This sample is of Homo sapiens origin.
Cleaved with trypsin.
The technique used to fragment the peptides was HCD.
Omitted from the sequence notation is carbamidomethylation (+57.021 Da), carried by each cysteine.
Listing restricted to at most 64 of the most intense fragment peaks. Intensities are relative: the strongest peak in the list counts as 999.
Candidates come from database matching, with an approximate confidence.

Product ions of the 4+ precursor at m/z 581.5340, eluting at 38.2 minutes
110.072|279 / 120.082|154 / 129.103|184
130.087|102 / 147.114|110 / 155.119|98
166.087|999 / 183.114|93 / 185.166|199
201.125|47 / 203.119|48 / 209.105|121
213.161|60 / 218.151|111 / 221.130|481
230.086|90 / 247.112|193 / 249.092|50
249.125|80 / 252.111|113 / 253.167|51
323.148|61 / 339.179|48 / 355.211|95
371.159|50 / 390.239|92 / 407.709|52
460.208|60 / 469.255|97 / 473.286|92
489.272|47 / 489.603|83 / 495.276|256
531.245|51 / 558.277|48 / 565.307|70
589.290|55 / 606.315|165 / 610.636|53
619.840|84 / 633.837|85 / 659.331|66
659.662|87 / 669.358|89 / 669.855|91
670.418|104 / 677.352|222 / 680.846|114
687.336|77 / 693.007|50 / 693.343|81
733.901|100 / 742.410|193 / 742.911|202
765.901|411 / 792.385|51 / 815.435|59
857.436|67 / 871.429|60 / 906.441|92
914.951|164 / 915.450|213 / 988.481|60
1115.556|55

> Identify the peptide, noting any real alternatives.
VM[Oxidation]TFDDDIRVPFGHAHNHAK, confident

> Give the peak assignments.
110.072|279 [imm H] / 120.082|154 [imm F] / 129.103|184 [y1-H2O]
130.087|102 [y1-NH3] / 147.114|110 [y1] / 155.119|98 [unassigned]
166.087|999 [unassigned] / 183.114|93 [b2-CH4SO] / 185.166|199 [unassigned]
201.125|47 [y2-NH3] / 203.119|48 [unassigned] / 209.105|121 [unassigned]
213.161|60 [unassigned] / 218.151|111 [y2] / 221.130|481 [unassigned]
230.086|90 [unassigned] / 247.112|193 [b2] / 249.092|50 [unassigned]
249.125|80 [unassigned] / 252.111|113 [unassigned] / 253.167|51 [unassigned]
323.148|61 [internal-AHN] / 339.179|48 [y6++] / 355.211|95 [y3]
371.159|50 [unassigned] / 390.239|92 [unassigned] / 407.709|52 [y7++]
460.208|60 [internal-HAHN] / 469.255|97 [y4] / 473.286|92 [unassigned]
489.272|47 [unassigned] / 489.603|83 [unassigned] / 495.276|256 [y13+++]
531.245|51 [unassigned] / 558.277|48 [y10++] / 565.307|70 [unassigned]
589.290|55 [y5-NH3] / 606.315|165 [y5] / 610.636|53 [unassigned]
619.840|84 [unassigned] / 633.837|85 [unassigned] / 659.331|66 [y17+++]
659.662|87 [y17+++ isotope] / 669.358|89 [unassigned] / 669.855|91 [unassigned]
670.418|104 [unassigned] / 677.352|222 [y6] / 680.846|114 [unassigned]
687.336|77 [unassigned] / 693.007|50 [y18+++] / 693.343|81 [y18+++ isotope]
733.901|100 [y13-NH3++] / 742.410|193 [y13++] / 742.911|202 [y13++ isotope]
765.901|411 [unassigned] / 792.385|51 [unassigned] / 815.435|59 [unassigned]
857.436|67 [y15++] / 871.429|60 [y8] / 906.441|92 [y16-NH3++]
914.951|164 [y16++] / 915.450|213 [y16++ isotope] / 988.481|60 [y17++]
1115.556|55 [y10]

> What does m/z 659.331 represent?
m/z: 659.331 | Ion: y17+++ | Description: the last 17 residues (FDDDIRVPFGHAHNHAK), charge 3+

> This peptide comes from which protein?
Armadillo repeat-containing protein 6 (ARMC6, Q6NXE6), residues 248 to 267.

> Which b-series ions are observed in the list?
b2.